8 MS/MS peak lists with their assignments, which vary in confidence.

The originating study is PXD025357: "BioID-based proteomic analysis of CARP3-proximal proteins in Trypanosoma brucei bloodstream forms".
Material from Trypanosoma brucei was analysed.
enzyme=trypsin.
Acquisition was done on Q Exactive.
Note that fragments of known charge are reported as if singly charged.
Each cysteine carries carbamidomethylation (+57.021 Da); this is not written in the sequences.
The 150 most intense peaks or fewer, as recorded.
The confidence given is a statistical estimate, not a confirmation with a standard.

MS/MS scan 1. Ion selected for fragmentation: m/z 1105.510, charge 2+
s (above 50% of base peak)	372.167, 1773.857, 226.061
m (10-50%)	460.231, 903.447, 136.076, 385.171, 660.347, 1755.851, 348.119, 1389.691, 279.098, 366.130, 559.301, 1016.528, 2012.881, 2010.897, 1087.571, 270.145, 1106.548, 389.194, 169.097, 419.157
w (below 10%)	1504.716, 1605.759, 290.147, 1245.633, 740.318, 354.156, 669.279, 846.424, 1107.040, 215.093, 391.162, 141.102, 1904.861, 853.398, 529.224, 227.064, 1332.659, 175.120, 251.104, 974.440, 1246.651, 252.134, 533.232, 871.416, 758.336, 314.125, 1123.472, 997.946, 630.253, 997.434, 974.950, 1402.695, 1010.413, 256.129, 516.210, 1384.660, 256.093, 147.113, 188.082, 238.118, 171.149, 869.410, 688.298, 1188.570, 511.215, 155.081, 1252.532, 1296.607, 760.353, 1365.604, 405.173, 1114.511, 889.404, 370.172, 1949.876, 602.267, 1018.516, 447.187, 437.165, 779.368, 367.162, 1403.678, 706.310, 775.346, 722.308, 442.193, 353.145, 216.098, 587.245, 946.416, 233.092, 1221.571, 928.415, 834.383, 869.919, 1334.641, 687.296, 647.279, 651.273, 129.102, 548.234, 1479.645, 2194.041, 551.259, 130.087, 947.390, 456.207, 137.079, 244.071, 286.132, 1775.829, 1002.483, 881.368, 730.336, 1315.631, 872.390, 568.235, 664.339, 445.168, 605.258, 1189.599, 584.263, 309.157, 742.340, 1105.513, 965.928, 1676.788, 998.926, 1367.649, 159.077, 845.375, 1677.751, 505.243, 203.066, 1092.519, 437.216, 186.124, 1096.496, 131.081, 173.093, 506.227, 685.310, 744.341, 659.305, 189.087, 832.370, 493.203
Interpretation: VVPGTNYNLEIQCGM(ox)IDDR, 0.90
Neutral mass: 2209.005 Da
Explained peaks: 136.08 is Y immonium; 290.15 is y2; 740.32 is y12++; 175.12 is y1; 1123.47 is y9; 997.43 is y17-H2O++; 1010.41 is y8; 171.15 is a2; 1252.53 is y10; 1365.60 is y11; 405.17 is y3; 722.31 is y6; 647.28 is y5-H2O; 1479.65 is y12; 137.08 is Y immonium isotope; 1105.51 is precursor++; 1096.50 is precursor-H2O++

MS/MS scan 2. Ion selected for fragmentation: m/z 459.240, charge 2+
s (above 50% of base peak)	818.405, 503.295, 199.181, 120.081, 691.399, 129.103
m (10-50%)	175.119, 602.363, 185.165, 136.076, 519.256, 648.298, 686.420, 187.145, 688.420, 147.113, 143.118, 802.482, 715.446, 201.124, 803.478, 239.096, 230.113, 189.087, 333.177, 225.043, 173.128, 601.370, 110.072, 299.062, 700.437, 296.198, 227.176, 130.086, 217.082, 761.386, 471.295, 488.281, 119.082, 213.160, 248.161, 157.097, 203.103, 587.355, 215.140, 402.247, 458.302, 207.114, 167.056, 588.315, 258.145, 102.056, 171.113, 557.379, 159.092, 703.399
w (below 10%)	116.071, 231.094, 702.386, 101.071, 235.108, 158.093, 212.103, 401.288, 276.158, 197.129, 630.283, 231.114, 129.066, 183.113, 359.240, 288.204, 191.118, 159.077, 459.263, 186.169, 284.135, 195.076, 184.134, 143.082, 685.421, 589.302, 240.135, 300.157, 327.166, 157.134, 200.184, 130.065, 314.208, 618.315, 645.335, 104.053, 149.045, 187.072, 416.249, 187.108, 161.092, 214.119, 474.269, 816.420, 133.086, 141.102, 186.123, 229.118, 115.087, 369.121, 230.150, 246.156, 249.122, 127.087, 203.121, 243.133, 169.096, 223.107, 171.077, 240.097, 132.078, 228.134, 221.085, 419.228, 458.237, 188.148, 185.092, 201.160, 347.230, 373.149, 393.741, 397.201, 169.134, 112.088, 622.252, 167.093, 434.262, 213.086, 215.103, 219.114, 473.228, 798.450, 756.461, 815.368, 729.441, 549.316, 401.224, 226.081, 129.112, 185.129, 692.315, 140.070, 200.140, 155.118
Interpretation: VGIEWGEK, 0.99
Neutral mass: 916.465 Da
Explained peaks: 818.41 is y7; 129.10 is a2; 519.26 is y4; 648.30 is y5; 147.11 is y1; 333.18 is y3; 130.09 is y1-NH3; 761.39 is y6; 157.10 is b2; 258.15 is y2-H2O; 102.06 is E immonium; 159.09 is W immonium; 276.16 is y2; 630.28 is y5-H2O; 300.16 is internal GIE; 373.15 is internal EWG

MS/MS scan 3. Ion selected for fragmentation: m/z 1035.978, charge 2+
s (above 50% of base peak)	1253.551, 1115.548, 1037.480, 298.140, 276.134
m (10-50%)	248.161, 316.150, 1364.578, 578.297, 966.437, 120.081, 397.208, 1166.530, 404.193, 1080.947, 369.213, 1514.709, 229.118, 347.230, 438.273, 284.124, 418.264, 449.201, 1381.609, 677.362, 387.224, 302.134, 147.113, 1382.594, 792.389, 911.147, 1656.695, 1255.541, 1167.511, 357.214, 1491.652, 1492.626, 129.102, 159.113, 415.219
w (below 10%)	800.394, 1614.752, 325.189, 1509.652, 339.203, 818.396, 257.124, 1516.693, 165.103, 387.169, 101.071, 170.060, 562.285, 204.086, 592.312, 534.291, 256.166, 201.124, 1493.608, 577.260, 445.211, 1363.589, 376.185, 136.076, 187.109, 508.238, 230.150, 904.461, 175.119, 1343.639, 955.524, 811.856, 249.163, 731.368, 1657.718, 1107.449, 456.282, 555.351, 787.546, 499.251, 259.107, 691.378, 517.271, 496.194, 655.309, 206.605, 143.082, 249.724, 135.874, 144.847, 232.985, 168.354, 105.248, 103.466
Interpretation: none found
Neutral mass: 2069.941 Da

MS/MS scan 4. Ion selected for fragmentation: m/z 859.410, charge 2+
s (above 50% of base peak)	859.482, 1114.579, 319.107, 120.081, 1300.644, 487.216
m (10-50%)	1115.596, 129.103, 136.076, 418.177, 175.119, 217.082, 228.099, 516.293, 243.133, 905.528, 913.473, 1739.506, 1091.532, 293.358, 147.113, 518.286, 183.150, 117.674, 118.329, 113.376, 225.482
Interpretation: SCAVWPCLLDLPMR, 0.70
Neutral mass: 1716.805 Da
Explained peaks: 1114.58 is y9; 319.11 is b3; 1300.64 is y10; 418.18 is b4; 175.12 is y1; 516.29 is y4

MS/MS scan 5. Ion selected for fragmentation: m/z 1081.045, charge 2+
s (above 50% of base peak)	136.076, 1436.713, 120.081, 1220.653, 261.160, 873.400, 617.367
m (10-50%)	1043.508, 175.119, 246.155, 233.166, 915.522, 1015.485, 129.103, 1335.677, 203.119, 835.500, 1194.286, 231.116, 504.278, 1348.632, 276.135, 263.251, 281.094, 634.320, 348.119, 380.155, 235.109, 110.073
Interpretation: no reliable match
Neutral mass: 2160.075 Da

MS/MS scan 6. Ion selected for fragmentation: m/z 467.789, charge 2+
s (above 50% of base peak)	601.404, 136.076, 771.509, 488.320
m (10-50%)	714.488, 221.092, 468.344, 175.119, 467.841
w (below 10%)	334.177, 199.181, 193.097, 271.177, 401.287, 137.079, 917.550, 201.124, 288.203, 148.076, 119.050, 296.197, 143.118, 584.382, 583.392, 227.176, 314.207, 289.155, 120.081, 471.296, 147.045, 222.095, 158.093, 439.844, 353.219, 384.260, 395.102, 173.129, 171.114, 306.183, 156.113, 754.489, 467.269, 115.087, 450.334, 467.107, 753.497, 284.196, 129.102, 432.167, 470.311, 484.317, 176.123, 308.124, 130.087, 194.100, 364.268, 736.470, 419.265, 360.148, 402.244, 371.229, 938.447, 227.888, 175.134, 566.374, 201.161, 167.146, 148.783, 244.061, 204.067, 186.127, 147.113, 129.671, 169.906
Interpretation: YGILSLLR, 0.90 / YGLISLIR, 0.10
Neutral mass: 933.563 Da
Explained peaks for the first candidate: 601.40 is y5; 136.08 is Y immonium; 771.51 is y7; 488.32 is y4; 714.49 is y6; 221.09 is b2; 175.12 is y1; 334.18 is b3; 199.18 is internal IL-CO; 193.10 is a2; 271.18 is y2-NH3; 401.29 is y3; 137.08 is Y immonium isotope; 201.12 is internal LS; 288.20 is y2; 296.20 is internal ILS-H2O; 143.12 is internal GI-CO; 584.38 is y5-NH3; 583.39 is y5-H2O; 227.18 is internal IL; 314.21 is internal ILS; 471.30 is y4-NH3; 222.10 is b2 isotope; 158.09 is y1-NH3; 384.26 is y3-NH3; 173.13 is internal LS-CO; 171.11 is internal GI; 306.18 is a3; 754.49 is y7-NH3; 753.50 is y7-H2O; 284.20 is internal GIL; 470.31 is y4-H2O; 176.12 is y1 isotope; 194.10 is a2 isotope; 371.23 is internal GILS

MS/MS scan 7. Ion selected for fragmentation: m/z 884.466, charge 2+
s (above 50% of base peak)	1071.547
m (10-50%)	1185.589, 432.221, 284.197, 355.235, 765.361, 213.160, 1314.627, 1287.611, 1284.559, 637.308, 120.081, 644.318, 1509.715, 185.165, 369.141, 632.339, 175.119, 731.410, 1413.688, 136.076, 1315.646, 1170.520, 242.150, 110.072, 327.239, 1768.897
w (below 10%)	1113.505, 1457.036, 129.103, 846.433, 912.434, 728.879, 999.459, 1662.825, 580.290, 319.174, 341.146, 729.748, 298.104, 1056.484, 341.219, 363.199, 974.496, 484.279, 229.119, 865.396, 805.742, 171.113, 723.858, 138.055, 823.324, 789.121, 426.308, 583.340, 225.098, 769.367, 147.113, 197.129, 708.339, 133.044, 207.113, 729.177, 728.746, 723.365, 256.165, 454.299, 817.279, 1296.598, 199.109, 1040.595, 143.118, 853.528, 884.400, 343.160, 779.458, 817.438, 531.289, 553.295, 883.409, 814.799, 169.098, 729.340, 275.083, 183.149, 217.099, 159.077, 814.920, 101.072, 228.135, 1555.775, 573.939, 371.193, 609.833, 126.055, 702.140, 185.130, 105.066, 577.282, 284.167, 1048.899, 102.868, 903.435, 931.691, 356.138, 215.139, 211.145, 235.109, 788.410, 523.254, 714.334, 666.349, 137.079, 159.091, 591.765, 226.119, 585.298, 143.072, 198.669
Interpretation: no reliable match
Neutral mass: 1766.917 Da

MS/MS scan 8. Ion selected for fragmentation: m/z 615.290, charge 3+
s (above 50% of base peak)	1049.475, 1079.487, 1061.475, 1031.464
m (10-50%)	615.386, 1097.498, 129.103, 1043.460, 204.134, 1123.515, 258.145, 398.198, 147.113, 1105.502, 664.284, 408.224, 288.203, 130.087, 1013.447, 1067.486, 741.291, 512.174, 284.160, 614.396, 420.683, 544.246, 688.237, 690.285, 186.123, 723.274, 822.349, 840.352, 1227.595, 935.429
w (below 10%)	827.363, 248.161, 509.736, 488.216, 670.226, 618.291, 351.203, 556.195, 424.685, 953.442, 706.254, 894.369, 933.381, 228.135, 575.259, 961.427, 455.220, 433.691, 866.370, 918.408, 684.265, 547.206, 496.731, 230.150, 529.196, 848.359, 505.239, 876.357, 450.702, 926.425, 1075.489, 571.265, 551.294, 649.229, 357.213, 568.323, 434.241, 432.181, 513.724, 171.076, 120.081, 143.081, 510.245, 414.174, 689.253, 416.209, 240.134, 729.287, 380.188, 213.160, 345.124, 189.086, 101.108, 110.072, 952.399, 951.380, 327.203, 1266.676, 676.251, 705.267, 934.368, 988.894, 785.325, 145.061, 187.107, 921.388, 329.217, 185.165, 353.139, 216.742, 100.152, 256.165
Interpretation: not identified
Neutral mass: 1842.848 Da